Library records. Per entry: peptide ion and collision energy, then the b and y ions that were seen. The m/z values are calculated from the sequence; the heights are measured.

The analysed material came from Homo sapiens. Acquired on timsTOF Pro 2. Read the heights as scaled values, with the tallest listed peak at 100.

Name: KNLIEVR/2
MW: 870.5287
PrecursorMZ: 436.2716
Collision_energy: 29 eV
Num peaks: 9
274.187 54 y2
356.229 44 b3
403.230 73 y3
469.313 75 b4
516.314 35 y4
598.356 68 b5
629.398 58 y5
697.424 39 b6
743.441 100 y6

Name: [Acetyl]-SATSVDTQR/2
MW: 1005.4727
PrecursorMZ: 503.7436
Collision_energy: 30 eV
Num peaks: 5
519.252 70 y4
603.262 93 b6
618.321 86 y5
705.353 100 y6
806.400 84 y7

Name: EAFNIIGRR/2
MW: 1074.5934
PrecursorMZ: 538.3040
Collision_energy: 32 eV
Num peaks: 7
331.220 100 y2
348.155 82 b3
501.326 78 y4
575.282 35 b5
688.366 40 b6
875.521 59 y7
901.489 54 b8

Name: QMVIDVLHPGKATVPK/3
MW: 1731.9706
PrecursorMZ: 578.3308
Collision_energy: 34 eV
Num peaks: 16
244.166 40 y2
399.248 40 y8 2+
444.282 19 y4
515.319 25 y5
573.853 41 y11 2+
631.367 59 y12 2+
643.414 34 y6
687.909 26 y13 2+
700.435 27 y7
737.443 100 y14 2+
797.488 27 y8
802.963 41 y15 2+
934.547 37 y9
1047.631 43 y10
1146.699 21 y11
1261.726 20 y12

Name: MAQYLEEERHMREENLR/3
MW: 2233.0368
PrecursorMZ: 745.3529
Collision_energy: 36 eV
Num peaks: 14
331.143 70 b3
607.291 52 b5
644.293 76 b10 2+
736.333 16 b6
749.863 67 y11 2+
787.864 67 b12 2+
814.384 52 y12 2+
852.385 80 b13 2+
870.926 55 y13 2+
952.458 100 y14 2+
994.419 42 b8
1030.470 75 b16 2+
1052.005 33 y16 2+
1287.579 70 b10